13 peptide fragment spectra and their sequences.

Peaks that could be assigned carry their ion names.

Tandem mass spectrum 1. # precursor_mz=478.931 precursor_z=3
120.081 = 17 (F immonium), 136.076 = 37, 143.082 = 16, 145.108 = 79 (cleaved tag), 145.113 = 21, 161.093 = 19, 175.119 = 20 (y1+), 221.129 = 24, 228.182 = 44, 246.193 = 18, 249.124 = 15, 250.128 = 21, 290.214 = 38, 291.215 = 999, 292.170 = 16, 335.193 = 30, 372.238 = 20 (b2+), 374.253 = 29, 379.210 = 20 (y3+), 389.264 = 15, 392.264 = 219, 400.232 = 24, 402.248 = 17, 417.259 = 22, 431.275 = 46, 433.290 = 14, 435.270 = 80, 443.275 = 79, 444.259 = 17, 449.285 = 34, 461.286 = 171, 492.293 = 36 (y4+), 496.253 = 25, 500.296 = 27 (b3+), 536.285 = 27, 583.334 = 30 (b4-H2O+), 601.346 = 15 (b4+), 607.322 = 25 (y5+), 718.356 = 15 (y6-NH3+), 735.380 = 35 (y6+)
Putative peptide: [iTRAQ4plex]-VQQTVQDLFGR
Est. probability: 90%
Share of listed intensity explained: 14%; Order not shown by the fragments: V1-Q2, F9-G10

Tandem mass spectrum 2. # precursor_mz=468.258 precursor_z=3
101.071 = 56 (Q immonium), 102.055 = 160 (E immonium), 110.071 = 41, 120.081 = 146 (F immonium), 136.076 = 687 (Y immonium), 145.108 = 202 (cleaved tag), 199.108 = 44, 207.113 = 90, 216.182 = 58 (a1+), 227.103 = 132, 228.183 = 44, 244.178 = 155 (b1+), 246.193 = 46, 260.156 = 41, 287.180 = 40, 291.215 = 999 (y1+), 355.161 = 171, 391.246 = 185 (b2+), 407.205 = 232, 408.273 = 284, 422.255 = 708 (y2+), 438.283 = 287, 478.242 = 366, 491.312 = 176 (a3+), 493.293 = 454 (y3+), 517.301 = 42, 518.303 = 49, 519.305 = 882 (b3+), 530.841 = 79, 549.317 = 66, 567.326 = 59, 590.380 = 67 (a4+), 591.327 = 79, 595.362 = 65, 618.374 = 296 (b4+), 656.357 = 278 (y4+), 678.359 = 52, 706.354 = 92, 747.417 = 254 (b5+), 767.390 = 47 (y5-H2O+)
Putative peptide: [iTRAQ4plex]-VFQVEYAMK[iTRAQ4plex]
Est. probability: 99%
Share of listed intensity explained: 71%; Order not shown by the fragments: none

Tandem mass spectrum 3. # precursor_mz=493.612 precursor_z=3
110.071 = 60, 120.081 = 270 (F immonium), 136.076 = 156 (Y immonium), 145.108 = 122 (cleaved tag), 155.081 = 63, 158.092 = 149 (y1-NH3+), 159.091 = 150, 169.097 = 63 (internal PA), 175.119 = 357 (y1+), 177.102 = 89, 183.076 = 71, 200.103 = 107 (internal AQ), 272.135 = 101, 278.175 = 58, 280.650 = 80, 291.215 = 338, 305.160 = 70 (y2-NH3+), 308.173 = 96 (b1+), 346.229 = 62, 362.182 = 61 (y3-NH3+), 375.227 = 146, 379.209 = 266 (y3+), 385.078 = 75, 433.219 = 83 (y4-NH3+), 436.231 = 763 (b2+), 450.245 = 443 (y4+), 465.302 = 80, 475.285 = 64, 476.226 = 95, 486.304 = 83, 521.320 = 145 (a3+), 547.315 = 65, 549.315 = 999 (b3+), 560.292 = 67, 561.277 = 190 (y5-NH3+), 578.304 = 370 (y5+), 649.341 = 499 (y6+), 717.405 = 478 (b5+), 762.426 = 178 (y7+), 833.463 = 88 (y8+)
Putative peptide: [iTRAQ4plex]-YQIPALAQAGFR
Est. probability: 99%
Share of listed intensity explained: 77%; Order not shown by the fragments: G10-F11

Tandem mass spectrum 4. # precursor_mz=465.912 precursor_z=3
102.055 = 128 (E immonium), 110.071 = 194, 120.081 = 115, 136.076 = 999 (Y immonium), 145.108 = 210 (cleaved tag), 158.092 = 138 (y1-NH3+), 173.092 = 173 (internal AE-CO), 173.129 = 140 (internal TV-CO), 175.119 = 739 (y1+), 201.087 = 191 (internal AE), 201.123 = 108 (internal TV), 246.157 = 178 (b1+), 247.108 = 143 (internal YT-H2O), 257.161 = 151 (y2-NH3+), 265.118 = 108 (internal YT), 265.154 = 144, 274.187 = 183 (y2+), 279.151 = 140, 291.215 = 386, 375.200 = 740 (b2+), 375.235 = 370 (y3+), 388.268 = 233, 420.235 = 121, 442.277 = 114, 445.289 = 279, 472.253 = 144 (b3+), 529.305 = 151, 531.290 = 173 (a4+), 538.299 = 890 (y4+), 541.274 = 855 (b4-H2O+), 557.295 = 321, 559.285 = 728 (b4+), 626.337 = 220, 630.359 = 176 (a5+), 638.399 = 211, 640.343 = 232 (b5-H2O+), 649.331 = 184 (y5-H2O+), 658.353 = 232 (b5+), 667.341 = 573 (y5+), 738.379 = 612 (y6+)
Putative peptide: [iTRAQ4plex]-TEPSVAEYTVR
Est. probability: 99%
Share of listed intensity explained: 78%; Order not shown by the fragments: none

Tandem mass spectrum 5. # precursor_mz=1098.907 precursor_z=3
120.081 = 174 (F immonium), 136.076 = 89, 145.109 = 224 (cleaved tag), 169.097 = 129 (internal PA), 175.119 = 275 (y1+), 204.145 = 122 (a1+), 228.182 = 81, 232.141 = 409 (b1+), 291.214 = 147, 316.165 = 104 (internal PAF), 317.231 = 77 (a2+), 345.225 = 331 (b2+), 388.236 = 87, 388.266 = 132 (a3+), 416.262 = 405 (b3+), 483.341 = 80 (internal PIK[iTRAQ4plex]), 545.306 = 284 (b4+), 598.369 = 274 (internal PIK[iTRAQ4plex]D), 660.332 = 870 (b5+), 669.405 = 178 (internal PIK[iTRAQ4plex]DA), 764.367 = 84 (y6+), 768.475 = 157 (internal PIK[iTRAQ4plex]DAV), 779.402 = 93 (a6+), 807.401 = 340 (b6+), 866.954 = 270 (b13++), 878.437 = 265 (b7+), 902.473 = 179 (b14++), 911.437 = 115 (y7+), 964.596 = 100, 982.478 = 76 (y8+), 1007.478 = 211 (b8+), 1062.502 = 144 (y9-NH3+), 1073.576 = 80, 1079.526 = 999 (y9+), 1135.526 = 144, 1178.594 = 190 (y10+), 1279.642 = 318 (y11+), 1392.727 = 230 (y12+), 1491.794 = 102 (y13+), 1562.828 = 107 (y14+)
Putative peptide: [iTRAQ4plex]-SLAEDFAEQPIK[iTRAQ4plex]DAVITVPAFFNQAER
Est. probability: 99%
Share of listed intensity explained: 92%; Order not shown by the fragments: Q9-D13, F22-E26

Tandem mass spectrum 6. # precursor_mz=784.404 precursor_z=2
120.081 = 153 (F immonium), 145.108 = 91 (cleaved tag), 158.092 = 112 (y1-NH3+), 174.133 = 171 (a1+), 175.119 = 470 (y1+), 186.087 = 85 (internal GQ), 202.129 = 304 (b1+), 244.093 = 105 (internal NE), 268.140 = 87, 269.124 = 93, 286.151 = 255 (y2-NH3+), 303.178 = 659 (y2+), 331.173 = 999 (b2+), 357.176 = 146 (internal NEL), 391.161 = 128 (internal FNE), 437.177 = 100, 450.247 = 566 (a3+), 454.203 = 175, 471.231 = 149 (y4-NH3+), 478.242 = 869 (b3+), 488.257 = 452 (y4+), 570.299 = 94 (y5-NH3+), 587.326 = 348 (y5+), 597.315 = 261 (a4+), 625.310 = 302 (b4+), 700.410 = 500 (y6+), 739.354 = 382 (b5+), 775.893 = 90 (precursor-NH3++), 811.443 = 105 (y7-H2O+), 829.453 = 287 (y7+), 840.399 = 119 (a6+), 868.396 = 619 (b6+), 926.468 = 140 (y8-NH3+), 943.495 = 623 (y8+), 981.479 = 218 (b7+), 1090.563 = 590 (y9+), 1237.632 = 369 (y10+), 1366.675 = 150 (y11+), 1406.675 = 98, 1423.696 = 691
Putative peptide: [iTRAQ4plex]-GEFFNELVGQQR
Est. probability: 99%
Share of listed intensity explained: 90%; Order not shown by the fragments: G9-Q10

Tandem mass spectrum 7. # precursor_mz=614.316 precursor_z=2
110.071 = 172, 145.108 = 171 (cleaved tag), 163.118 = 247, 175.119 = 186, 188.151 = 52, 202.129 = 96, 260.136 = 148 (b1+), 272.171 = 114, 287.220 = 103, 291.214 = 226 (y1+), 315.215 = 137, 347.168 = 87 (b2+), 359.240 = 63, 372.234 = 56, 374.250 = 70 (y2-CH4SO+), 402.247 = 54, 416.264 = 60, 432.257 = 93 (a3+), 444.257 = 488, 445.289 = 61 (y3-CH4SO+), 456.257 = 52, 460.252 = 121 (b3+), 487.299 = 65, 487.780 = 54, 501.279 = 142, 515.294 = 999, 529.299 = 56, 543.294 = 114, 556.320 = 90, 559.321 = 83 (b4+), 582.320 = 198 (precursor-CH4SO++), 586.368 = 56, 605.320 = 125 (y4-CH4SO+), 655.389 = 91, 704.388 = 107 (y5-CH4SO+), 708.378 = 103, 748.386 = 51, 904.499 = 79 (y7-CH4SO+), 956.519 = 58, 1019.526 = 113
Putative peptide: [iTRAQ4plex]-DSIVC[Carbamidomethyl]AM[Oxidation]K[iTRAQ4plex]
Est. probability: 99%
Share of listed intensity explained: 29%; Order not shown by the fragments: C5-M7

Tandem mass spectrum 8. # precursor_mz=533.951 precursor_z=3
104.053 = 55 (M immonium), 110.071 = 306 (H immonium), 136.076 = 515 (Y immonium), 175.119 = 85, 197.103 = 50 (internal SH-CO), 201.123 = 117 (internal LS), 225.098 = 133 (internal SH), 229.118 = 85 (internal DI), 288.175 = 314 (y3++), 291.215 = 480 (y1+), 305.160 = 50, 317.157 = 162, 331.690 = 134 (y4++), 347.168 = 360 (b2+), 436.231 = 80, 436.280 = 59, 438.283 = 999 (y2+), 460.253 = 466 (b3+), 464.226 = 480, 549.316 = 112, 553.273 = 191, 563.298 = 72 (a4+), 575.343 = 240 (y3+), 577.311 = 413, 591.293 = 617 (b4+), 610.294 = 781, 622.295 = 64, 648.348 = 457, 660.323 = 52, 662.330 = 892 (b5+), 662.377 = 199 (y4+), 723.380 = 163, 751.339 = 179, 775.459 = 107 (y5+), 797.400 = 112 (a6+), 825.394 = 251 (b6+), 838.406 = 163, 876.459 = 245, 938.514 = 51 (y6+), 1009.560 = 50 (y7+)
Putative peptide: [iTRAQ4plex]-SDIMAYLSHFK[iTRAQ4plex]
Est. probability: 99%
Share of listed intensity explained: 64%; Order not shown by the fragments: S1-D2

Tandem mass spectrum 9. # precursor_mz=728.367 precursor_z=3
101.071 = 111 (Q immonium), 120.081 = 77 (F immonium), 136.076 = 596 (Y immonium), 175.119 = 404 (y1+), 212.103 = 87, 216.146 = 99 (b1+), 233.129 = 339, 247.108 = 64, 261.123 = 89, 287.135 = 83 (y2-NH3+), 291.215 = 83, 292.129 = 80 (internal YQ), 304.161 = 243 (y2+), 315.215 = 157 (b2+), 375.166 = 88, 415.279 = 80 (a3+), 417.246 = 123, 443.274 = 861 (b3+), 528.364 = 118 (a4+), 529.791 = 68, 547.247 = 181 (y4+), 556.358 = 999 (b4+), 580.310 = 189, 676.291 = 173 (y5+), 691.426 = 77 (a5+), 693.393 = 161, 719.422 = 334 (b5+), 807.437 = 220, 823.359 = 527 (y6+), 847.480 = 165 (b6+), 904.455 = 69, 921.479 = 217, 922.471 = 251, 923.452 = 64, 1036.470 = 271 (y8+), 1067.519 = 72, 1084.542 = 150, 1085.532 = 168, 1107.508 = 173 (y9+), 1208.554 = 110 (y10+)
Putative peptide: [iTRAQ4plex]-AVQLYQQTANVFENEER
Est. probability: 99%
Share of listed intensity explained: 70%; Order not shown by the fragments: N10-V11, N14-E15

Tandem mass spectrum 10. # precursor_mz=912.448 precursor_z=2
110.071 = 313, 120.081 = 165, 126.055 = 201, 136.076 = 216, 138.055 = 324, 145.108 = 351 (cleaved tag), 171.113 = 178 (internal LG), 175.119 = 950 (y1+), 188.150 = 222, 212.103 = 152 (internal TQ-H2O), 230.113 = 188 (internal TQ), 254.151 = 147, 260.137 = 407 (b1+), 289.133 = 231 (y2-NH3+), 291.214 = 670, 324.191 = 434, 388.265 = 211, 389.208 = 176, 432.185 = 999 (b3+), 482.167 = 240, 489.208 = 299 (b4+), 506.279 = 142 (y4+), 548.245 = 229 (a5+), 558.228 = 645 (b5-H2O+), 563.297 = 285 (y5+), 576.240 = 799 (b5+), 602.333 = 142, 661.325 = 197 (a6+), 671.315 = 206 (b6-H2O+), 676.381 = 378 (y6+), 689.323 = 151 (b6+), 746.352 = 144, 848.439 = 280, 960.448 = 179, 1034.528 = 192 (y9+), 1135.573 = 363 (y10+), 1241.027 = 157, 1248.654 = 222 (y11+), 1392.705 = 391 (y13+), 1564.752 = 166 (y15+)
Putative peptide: [iTRAQ4plex]-DGDGSITTQELGTVMR
Est. probability: 99%
Share of listed intensity explained: 66%; Order not shown by the fragments: G2-D3, T8-E10, T13-M15

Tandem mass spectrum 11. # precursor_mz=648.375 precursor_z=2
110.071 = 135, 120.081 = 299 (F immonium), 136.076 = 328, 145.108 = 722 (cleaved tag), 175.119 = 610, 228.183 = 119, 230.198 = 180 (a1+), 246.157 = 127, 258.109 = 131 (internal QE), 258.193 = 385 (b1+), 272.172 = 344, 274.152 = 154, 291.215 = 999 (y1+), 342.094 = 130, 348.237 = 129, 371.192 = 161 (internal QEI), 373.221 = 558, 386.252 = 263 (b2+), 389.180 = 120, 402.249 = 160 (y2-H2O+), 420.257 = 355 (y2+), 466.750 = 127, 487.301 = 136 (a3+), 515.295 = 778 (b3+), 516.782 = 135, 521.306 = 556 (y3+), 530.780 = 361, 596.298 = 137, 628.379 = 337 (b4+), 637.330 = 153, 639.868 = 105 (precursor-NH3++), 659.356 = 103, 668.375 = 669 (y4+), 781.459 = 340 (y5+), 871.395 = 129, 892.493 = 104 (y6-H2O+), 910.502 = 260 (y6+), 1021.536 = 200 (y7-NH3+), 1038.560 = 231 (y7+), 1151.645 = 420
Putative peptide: [iTRAQ4plex]-LQEIFTEK[iTRAQ4plex]
Est. probability: 99%
Share of listed intensity explained: 63%; Order not shown by the fragments: none

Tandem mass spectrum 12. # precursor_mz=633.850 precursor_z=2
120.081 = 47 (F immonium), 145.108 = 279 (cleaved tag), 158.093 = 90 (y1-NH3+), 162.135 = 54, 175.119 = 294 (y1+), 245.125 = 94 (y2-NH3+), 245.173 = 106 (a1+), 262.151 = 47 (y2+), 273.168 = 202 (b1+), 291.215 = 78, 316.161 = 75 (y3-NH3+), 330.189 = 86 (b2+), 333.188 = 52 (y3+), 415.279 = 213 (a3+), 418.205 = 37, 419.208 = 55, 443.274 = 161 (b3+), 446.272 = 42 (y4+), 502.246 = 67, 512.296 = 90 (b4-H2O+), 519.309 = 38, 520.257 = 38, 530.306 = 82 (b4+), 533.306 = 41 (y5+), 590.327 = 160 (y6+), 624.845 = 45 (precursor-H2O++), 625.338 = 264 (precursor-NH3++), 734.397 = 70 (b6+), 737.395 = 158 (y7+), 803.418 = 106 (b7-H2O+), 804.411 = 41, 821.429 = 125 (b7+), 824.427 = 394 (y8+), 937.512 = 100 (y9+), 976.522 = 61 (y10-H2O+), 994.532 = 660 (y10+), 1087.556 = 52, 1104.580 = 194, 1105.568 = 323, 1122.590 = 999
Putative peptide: [iTRAQ4plex]-QGLSFGSLASR
Est. probability: 99%
Share of listed intensity explained: 68%; Order not shown by the fragments: none

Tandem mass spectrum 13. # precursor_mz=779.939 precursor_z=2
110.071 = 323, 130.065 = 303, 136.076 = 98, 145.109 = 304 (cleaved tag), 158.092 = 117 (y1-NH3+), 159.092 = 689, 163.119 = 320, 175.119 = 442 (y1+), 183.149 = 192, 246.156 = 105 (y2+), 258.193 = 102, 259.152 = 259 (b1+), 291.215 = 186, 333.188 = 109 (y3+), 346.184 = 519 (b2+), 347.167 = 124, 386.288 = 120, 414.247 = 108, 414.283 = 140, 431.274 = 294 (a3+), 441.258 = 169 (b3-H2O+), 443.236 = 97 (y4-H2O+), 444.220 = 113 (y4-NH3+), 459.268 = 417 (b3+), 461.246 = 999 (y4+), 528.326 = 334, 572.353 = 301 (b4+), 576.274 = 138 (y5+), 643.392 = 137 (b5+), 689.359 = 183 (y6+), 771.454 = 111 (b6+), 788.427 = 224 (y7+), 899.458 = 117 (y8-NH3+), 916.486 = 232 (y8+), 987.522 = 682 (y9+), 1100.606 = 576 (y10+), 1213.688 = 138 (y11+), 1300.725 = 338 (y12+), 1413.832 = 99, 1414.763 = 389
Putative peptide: [iTRAQ4plex]-NSILAQVLDQSAR
Est. probability: 99%
Share of listed intensity explained: 67%; Order not shown by the fragments: none

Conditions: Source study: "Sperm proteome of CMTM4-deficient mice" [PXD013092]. The specimen is from Mus musculus. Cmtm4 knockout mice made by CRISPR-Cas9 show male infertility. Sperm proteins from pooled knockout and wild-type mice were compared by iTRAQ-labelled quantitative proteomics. Sample conditions: material: sperm; itraq mix: Cmtm4 knockout and wild type. Protease for the digest: trypsin. Data acquired on Q Exactive.